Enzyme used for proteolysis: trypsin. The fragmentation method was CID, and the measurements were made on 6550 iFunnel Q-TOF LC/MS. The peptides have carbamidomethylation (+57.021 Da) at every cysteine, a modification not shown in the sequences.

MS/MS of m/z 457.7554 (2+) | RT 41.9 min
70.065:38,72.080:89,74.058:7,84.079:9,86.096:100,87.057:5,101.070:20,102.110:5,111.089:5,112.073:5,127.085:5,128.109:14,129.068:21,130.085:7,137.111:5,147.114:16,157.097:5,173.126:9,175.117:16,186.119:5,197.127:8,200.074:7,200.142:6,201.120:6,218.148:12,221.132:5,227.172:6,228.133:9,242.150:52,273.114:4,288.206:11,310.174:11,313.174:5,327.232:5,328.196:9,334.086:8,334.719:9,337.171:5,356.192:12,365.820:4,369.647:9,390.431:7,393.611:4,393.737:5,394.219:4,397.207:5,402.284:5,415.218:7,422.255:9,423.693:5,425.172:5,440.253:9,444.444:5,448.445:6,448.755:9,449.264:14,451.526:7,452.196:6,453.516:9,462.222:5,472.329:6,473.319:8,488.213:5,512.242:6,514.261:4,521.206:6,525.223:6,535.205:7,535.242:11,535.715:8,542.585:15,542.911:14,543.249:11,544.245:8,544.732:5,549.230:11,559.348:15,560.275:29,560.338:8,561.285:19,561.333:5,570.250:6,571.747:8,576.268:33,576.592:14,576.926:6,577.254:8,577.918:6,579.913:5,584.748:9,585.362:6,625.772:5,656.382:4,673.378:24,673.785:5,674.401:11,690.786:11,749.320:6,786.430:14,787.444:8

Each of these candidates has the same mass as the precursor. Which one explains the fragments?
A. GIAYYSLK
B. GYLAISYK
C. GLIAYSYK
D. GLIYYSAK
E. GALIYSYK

E - GALIYSYK. Matches among the b and y ions: 2 for A, 3 for B, 4 for C, 2 for D and 7 for E.

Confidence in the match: firm, 98%
Interpreted peaks:
147.114 y1+
310.174 y2+
397.207 y3+
560.275 y4+
786.430 y6+
129.068 b2+
242.150 b3+
130.085 y1-NH3+
543.249 y4-NH3+
101.070 a2+
448.755 prec-H2O++
86.096 L/I immonium